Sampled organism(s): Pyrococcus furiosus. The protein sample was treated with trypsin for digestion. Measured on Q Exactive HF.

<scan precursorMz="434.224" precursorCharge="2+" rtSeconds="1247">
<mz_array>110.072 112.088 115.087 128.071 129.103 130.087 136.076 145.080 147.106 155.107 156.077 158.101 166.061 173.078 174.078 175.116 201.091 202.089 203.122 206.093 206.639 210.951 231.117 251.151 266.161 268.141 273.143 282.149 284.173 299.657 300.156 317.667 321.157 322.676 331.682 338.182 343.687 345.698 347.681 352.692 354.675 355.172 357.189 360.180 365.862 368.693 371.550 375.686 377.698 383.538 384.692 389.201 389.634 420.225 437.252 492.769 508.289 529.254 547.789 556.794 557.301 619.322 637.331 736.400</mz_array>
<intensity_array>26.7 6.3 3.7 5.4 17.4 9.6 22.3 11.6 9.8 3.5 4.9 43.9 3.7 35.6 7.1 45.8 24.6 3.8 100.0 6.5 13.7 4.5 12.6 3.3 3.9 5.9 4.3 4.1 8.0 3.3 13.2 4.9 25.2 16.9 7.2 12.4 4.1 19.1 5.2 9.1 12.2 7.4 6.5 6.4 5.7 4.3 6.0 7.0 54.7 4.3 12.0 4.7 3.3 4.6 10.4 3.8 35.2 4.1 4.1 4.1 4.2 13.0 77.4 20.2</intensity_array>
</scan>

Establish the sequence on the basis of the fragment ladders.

The 2+ precursor ion, m/z 434.224, has neutral mass 866.433 Da.

The y ions, taken from the C-terminus, build up from water plus a proton (19.018):
y1 175.116: +156.098 = R
y2 338.182: +163.066 = Y
y3 437.252: +99.070 = V
y4 508.289: +71.037 = A
y5 637.331: +129.042 = E
y6 736.400: +99.069 = V
From the last y ion to the whole peptide (MH+): 131.04 = M

Result: MVEAVYR, 866.432 Da (calculated).

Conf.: very strong, 99%
Interpreted peaks: y1 175.116, y2 338.182, y3 437.252, y4 508.289, y5 637.331, y6 736.400, b2 231.117, y2-NH3 321.157, y3-NH3 420.225, y5-H2O 619.322, a2 203.122, internal-VEA 300.156, immonium R-NH3 112.088, immonium Y 136.076